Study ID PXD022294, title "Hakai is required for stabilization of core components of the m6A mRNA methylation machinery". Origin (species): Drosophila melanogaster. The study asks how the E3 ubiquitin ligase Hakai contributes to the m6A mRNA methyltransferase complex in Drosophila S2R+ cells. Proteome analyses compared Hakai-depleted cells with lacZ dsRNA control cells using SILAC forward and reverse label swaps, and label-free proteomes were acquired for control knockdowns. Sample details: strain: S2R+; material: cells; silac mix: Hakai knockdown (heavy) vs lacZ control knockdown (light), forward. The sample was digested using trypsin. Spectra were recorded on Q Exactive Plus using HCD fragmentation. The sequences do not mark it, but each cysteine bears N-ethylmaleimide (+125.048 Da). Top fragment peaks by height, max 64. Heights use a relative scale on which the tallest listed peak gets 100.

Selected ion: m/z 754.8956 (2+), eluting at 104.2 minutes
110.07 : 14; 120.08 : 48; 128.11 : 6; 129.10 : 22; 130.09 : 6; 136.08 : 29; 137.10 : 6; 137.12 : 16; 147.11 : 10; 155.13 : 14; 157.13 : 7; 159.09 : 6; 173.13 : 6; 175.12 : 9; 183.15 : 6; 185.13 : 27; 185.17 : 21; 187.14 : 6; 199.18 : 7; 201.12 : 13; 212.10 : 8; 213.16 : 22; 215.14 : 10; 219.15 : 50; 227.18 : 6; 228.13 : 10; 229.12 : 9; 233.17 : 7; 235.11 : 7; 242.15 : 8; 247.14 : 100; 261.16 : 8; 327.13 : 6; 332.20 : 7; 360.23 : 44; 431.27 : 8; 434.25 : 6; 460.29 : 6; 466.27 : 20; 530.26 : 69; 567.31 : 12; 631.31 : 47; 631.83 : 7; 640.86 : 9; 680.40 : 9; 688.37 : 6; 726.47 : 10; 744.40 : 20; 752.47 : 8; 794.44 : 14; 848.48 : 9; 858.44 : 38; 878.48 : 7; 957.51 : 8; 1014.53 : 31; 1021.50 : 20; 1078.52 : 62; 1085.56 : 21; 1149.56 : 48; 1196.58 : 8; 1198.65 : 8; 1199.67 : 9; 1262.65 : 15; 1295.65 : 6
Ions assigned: 185.13 -> y1 | 530.26 -> y4 | 631.31 -> y5 | 744.40 -> y6 | 858.44 -> y7 | 1021.50 -> y8 | 1078.52 -> y9 | 1149.56 -> y10 | 1262.65 -> y11 | 631.83 -> y11++ | 247.14 -> b2 | 360.23 -> b3 | 431.27 -> b4 | 878.48 -> b8 | 466.27 -> y4-CH4SO | 567.31 -> y5-CH4SO | 680.40 -> y6-CH4SO | 794.44 -> y7-CH4SO | 957.51 -> y8-CH4SO | 1014.53 -> y9-CH4SO | 1085.56 -> y10-CH4SO | 1198.65 -> y11-CH4SO | 219.15 -> a2 | 187.14 -> internal-LT-CO | 215.14 -> internal-LT | 228.13 -> internal-NL | 233.17 -> internal-FL-CO | 242.15 -> internal-LAG | 261.16 -> internal-FL | 332.20 -> internal-FLA | 120.08 -> Imm-F | 136.08 -> Imm-Y
Assignment: VFLAGYNLTPTM(+15.99)R(+10.01)
Match confidence: firm
Other candidates: nothing close
Theoretical neutral mass: 1507.7733 Da
Protein match: Vacuolar protein sorting-associated protein 26 (Vps26, Q9W552)
Location: 247-259
Species: Drosophila melanogaster
Order taken from the database: V1-F2, P10-M12